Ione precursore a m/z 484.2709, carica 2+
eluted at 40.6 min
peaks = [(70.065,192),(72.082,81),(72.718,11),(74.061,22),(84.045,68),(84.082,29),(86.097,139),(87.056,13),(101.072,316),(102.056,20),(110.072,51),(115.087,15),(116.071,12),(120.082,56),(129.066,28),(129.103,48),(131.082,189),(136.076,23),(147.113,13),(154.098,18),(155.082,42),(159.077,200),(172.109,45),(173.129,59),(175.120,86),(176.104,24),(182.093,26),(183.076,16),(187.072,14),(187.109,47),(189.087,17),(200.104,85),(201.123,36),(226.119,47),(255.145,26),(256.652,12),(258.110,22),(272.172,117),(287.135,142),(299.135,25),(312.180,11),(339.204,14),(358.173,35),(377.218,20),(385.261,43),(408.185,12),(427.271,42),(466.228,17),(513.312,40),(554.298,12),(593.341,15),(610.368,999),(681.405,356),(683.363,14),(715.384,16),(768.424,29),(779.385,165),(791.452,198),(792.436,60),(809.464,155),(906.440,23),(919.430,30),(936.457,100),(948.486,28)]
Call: SAQAPQLPR
Confidence: 99%
Modifications: none; Error: +2.7 ppm; Intensity explained: 68%; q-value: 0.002; Source protein: Mitogen-activated protein kinase kinase kinase kinase 5 (MAP4K5, Q9Y4K4); Stretches of unproven order: S1-A2, Q6-L7
Assigned peaks: y5 = 610.368 | y6 = 681.405 | immonium Q = 101.072 | b2 = 159.077 | immonium P = 70.065 | a2 = 131.082 | y7 = 809.464 | b3 = 287.135 | immonium L/I = 86.097 | y2 = 272.172 | y1 = 175.120 | int AQ = 200.104 | immonium Q-17 = 84.045 | y7-17 = 792.436 | int PQ = 226.119 | int AQ-28 = 172.109 | y4 = 513.312 | b4 = 358.173 | y2-17 = 255.145 | y5-17 = 593.341 | int PQL = 339.204

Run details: The sample comes from Homo sapiens. Conditions of this sample: extract: MHC class I immunoprecipitated peptides. These are peptides measured without any protease digest. The instrument in this experiment was orbitrap.